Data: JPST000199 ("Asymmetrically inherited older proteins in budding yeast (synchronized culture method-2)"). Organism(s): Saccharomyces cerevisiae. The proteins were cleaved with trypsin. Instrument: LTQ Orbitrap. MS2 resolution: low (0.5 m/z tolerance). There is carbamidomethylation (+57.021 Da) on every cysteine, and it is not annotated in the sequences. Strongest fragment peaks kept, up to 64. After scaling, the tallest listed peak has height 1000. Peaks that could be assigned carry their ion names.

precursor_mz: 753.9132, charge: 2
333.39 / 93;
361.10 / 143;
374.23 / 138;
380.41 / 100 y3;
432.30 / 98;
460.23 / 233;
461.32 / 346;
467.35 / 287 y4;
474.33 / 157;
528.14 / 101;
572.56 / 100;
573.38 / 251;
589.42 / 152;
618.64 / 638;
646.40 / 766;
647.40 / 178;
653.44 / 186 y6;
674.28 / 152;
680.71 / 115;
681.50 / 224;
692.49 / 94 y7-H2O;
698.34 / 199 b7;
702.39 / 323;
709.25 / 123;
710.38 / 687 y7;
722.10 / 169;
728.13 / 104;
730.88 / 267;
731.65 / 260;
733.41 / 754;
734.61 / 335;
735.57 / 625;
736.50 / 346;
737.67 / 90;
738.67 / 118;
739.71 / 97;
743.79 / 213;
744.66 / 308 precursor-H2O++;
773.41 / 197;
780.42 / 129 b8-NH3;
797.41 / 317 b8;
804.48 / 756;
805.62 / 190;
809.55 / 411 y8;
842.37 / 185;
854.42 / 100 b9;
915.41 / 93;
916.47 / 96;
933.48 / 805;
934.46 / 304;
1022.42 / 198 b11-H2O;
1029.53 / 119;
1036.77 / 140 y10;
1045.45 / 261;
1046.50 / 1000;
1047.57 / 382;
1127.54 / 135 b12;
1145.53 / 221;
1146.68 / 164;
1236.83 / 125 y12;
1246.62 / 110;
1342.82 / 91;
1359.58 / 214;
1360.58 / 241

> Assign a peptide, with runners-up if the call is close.
1) AAQAENIVGSVSNLK(+6)	99%

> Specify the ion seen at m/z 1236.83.
Peak at m/z 1236.83, assigned y12: the last 12 residues (AENIVGSVSNLK), charge 1+.

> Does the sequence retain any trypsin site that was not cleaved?
The peptide contains none.

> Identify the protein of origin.
SEH-associated protein 4 (SEA4, P38164), residues 114 to 128.

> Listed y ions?
y3, y4, y6, y7, y8, y10 and y12.